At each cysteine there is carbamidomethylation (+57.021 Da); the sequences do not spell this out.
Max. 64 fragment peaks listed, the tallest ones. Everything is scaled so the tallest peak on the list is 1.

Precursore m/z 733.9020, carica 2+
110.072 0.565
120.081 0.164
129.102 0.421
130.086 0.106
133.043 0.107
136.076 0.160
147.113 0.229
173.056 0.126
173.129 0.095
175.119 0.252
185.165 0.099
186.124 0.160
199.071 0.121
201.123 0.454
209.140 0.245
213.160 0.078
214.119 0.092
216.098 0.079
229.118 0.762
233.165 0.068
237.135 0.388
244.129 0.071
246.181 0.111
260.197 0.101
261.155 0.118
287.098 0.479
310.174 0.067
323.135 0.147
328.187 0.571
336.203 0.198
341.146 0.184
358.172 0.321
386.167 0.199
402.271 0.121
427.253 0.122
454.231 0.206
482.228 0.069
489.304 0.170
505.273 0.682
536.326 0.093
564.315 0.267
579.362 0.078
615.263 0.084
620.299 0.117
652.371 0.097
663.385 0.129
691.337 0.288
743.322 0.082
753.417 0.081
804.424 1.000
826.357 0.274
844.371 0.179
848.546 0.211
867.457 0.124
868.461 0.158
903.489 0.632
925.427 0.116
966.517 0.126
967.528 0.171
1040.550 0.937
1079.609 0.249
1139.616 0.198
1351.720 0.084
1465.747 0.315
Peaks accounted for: 175.119 = y1; 505.273 = y5; 620.299 = y6; 691.337 = y7; 804.424 = y8; 903.489 = y9; 1040.550 = y10; 1139.616 = y11; 229.118 = b2; 328.187 = b3; 427.253 = b4; 564.315 = b5; 663.385 = b6; 310.174 = b3-H2O; 201.123 = a2; 173.056 = int DG; 185.165 = int IV-CO; 209.140 = int VH-CO; 213.160 = int IV; 237.135 = int VH; 244.129 = int GVS; 336.203 = int VVH; 110.072 = immonium H
Call: DIVVHVLADGVSSR [99%]
PTMs: none
Chemical formula: C63H107N19O21
Theoretical neutral mass: 1465.7889 Da
Precursor mass error: +0.4 ppm
Intensity explained: 56%
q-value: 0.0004
Taxon: Spodoptera frugiperda

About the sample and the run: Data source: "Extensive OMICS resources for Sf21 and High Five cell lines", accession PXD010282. The study covers Spodoptera frugiperda and Trichoplusia ni. The sample: strain: Sf21; material: cells; extract: tryptic peptides, high pH reversed-phase prefractionated; method: MaxQuant Andromeda peak list, HCD FTMS. The proteins were cleaved with trypsin. Where isotope peaks gave a fragment's charge, it was converted to its singly charged m/z.